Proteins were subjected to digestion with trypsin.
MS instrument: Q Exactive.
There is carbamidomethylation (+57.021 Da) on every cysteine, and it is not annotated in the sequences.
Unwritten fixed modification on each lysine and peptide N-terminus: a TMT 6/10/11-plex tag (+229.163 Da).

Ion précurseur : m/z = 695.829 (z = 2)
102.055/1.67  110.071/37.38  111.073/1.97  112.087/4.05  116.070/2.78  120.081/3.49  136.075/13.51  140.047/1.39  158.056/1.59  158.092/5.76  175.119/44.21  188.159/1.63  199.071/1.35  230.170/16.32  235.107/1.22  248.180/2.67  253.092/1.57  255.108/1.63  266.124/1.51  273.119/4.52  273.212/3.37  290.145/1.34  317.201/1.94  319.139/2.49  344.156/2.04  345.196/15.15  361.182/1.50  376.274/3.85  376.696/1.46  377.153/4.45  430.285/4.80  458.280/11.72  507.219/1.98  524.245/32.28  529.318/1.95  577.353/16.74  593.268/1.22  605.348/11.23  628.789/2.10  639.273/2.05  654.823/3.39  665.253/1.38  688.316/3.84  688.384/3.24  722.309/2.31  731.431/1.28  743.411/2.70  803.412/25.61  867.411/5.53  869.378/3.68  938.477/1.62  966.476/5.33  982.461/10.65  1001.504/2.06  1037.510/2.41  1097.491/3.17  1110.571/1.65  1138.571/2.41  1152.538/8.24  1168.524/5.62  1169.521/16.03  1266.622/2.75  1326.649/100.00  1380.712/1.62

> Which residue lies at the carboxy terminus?
Arginine, symbol R.

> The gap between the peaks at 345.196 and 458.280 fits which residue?
That is a gap of 113.084, so it matches leucine or isoleucine (L/I) (residue mass 113.084).

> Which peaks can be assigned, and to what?
175.12 → y1
290.15 → y2
361.18 → y3
524.25 → y4
639.27 → y5
345.20 → b1
458.28 → b2
605.35 → b3
867.41 → b5
158.09 → y1-NH3
273.12 → y2-NH3
344.16 → y3-NH3
507.22 → y4-NH3
722.31 → y6-CH4SO
869.38 → y7-CH4SO
982.46 → y8-CH4SO
688.38 → b4-CH4SO
803.41 → b5-CH4SO
966.48 → b6-CH4SO
1037.51 → b7-CH4SO
1152.54 → b8-CH4SO
317.20 → a1
430.29 → a2
577.35 → a3
112.09 → immonium R-NH3
120.08 → immonium F
136.08 → immonium Y
230.17 → tag ion

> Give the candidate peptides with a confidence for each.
{"DLFM(ox)DYADR": 0.99}

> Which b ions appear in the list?
b1, b2, b3 and b5.